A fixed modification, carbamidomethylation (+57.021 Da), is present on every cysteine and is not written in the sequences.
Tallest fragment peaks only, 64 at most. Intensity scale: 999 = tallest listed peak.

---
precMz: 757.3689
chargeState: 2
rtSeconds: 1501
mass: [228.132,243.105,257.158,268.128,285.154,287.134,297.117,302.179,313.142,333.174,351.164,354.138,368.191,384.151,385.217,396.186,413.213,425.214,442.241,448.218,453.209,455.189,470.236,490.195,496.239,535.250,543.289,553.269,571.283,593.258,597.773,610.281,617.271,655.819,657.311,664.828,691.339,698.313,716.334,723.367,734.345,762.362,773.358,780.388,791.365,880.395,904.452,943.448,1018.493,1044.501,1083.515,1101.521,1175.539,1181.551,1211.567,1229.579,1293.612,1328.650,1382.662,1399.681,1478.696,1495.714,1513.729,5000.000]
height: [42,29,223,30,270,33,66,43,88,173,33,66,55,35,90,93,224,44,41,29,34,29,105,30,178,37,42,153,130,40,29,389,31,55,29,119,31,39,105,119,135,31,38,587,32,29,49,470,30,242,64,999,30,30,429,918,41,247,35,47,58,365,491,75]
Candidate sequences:
- GGAVQGTYGLNYGEK	near certain, 99%
Mods: none
Chemical formula: C66H100N18O23
Matched intensity: 85%
Bonds covered: 11 of 14
Measured neutral mass: 1512.723 Da
Marked peaks: y10 = 1101.521; y11 = 1229.579; y7 = 780.388; precursor = 1513.729; y8 = 943.448; y11-H2O = 1211.567; y5 = 610.281; b4 = 285.154; y12 = 1328.650; y9 = 1044.501; b5 = 413.213; a4 = 257.158; y4 = 496.239; y3 = 333.174; b7-H2O = 553.269; b8 = 734.345; b7 = 571.283; y12(2+) = 664.828; y6 = 723.367; b8-H2O = 716.334; b6 = 470.236; b5-NH3 = 396.186; a5 = 385.217; y10-H2O = 1083.515; y12-H2O(2+) = 655.819; b10 = 904.452; y13 = 1399.681; int(VQ) = 228.132; a7 = 543.289; a6 = 442.241; y5-NH3 = 593.258; b9-H2O = 773.358; y13-NH3 = 1382.662; b6-NH3 = 453.209; int(QGT) = 287.134; b9 = 791.365; y13-H2O(2+) = 691.339; b11 = 1018.493; b12 = 1181.551; int(YGLN) = 448.218

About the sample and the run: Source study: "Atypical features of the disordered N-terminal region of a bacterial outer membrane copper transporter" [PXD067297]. Biological source: Caulobacter vibrioides NA1000. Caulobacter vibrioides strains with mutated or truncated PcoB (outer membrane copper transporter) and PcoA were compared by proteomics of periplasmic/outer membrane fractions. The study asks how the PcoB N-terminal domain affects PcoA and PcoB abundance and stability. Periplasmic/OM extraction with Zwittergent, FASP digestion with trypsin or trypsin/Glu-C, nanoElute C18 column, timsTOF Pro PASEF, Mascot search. Sample details: strain: NA1000; medium: PYE. The digest was prepared with trypsin. The mass spectrometer was timsTOF Pro.